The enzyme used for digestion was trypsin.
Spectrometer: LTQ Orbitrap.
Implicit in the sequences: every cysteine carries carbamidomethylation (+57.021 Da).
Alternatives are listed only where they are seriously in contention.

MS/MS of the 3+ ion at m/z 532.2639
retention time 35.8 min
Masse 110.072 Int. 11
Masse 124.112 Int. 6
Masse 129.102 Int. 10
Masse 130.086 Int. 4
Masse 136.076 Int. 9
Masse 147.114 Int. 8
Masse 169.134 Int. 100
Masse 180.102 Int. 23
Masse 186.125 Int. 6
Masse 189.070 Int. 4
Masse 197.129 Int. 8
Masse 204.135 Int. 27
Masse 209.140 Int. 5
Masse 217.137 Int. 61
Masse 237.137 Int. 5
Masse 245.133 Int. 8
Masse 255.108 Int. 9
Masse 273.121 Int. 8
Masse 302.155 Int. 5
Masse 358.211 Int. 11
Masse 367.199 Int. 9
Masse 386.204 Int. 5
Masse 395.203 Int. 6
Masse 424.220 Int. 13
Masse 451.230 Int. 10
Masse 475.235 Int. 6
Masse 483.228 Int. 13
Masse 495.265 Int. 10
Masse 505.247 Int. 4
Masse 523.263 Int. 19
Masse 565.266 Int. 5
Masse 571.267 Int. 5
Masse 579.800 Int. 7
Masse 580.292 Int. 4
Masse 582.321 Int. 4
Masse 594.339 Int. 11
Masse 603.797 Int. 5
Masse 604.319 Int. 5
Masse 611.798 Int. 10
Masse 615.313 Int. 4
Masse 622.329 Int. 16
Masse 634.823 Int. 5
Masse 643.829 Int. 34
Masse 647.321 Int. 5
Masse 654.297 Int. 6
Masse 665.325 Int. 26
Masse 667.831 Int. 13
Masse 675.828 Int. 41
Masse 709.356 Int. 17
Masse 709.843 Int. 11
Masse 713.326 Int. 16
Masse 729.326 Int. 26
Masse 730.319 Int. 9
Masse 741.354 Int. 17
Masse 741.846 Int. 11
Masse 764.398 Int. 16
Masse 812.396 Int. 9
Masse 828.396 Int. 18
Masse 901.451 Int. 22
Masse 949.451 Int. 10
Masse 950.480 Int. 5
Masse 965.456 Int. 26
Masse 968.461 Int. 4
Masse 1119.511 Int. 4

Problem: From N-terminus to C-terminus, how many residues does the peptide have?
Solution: 16 amino acid residues.

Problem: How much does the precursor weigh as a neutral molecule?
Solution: From (m/z − 1.00728) × 3 we get 1593.770 Da.

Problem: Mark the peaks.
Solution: [(147.11, "y1 +K"), (204.14, "y2 +G"), (367.20, "y3 +Y"), (424.22, "y4 +G"), (729.33, "y7 +GTM[Oxidation]"), (828.40, "y8 +V"), (965.46, "y9 +H"), (483.23, "y9 2+"), (611.80, "y12 2+ +SGI"), (647.32, "y13 2+ +A"), (675.83, "y14 2+ +G"), (741.35, "y15 2+ +M"), (245.13, "b2 +LM"), (302.16, "b3 +G"), (129.10, "y1-H2O"), (130.09, "y1-NH3"), (186.13, "y2-H2O"), (654.30, "y6-H2O"), (665.33, "y7-CH4SO"), (764.40, "y8-CH4SO"), (901.45, "y9-CH4SO"), (451.23, "y9-CH4SO 2+"), (579.80, "y12-CH4SO 2+"), (643.83, "y14-CH4SO 2+"), (217.14, "a2"), (273.12, "internal-GASG"), (395.20, "internal-SGIH"), (110.07, "H immonium"), (136.08, "Y immonium")]

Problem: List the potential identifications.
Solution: LMGASGIHVGTM[Oxidation]GYGK
Confidence: 99%

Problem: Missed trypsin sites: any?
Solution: No.

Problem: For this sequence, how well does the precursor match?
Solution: Calc. m/z 532.2621, error +3.5 ppm.

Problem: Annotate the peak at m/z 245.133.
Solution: That's b2 at m/z 245.133, in other words the first 2 residues (LM), charge 1+.

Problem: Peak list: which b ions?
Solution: b2 and b3.